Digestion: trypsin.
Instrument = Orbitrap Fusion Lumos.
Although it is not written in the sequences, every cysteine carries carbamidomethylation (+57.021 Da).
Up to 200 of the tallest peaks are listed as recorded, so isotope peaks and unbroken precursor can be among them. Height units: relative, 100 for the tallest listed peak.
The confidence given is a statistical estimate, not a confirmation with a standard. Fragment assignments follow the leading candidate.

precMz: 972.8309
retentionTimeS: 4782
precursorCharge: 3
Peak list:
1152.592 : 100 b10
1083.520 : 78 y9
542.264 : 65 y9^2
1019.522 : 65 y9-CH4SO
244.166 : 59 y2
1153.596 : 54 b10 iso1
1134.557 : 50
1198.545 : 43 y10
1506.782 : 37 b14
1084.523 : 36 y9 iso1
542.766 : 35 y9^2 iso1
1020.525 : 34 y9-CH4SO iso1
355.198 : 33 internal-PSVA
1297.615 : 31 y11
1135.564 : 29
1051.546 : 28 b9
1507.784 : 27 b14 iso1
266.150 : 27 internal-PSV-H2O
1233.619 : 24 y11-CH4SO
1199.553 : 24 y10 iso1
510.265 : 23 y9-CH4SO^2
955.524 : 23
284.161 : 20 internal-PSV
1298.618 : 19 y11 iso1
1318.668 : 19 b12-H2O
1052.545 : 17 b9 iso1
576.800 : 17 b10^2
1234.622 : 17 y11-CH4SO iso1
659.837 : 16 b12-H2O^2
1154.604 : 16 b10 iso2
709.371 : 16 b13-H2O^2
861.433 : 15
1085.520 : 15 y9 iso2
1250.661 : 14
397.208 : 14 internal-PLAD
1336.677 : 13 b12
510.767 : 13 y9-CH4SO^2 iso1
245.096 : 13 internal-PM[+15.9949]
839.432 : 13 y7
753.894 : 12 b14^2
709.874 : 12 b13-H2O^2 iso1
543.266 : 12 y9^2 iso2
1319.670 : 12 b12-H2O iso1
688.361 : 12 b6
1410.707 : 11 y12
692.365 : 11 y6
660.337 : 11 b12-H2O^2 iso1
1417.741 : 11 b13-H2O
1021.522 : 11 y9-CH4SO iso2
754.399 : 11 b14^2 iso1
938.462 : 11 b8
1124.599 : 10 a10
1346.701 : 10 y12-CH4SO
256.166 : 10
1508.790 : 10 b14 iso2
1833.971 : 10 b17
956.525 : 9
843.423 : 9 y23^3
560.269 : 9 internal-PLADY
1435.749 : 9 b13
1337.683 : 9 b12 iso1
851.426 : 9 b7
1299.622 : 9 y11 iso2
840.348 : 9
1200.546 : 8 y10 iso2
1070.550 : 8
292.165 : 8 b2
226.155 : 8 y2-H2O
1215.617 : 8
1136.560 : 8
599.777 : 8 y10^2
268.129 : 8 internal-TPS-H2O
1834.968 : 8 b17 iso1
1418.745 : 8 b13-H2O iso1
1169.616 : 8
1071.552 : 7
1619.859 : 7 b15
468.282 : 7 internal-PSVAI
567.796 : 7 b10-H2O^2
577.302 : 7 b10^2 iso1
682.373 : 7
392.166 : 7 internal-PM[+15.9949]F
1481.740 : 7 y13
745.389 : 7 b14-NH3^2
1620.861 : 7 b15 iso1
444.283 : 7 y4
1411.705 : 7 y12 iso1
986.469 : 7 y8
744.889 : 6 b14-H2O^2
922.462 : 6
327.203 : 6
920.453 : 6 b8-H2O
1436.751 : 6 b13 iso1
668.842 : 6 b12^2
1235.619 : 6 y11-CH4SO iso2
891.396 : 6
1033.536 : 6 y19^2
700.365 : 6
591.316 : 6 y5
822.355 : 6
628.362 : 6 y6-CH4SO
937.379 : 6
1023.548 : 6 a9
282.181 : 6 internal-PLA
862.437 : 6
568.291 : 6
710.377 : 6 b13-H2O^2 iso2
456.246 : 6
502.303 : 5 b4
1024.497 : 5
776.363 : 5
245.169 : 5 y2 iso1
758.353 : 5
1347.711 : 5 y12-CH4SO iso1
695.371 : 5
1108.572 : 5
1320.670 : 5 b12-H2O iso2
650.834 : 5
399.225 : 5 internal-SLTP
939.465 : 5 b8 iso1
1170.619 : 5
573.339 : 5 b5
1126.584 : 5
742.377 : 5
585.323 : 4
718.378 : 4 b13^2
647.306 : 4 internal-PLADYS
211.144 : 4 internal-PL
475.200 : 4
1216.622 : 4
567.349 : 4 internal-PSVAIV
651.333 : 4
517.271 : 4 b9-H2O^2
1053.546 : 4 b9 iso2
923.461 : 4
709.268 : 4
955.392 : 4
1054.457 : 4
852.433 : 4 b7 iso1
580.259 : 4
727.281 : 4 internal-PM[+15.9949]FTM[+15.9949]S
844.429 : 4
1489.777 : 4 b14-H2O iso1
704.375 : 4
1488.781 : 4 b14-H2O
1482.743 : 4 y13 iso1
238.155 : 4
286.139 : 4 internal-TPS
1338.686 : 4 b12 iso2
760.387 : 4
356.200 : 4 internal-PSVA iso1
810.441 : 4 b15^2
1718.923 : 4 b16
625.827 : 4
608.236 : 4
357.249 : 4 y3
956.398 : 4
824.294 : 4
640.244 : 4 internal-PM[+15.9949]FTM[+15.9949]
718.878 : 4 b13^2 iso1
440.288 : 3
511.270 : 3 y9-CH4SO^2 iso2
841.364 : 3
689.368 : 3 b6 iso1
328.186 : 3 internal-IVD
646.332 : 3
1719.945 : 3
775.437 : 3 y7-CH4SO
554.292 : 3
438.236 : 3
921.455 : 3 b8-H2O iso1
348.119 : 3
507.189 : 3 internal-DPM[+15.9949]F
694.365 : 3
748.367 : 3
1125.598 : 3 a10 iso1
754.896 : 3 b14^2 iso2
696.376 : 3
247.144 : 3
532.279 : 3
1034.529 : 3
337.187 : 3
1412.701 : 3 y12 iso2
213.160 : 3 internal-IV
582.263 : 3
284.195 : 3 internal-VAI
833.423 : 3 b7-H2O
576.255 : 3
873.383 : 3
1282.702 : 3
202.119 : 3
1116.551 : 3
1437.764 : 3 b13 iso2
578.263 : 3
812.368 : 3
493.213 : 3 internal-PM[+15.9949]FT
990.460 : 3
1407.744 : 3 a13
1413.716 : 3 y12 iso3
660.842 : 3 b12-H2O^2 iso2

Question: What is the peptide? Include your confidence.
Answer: KYPLADYSLTPSVAIVDPM[+15.9949]FTM[+15.9949]SLPK
Match probability: 0.99
Also possible: none in contention